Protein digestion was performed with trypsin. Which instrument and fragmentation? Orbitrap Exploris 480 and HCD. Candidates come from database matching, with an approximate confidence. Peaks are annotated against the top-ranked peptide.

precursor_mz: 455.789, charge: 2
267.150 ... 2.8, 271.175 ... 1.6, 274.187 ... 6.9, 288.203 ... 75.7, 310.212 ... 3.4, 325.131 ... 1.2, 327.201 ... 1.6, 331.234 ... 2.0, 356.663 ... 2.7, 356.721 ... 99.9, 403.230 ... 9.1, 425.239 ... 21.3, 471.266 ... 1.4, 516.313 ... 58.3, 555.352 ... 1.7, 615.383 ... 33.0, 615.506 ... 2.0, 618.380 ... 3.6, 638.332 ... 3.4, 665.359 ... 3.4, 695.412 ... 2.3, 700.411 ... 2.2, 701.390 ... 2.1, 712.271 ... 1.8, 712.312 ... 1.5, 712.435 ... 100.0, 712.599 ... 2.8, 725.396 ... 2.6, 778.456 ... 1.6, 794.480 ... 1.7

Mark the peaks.
y2 +LR (288.20) | y3 +D (403.23) | y4 +L (516.31) | y5 +V (615.38) | y6 +P (712.44) | y6(2+) (356.72) | y2-NH3 (271.18) | y6-NH3 (695.41) | y7-NH3 (794.48) | PVL internal (310.21) | PVLD internal (425.24)

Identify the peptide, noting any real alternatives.
VVPVLDLR
Reliability: 99%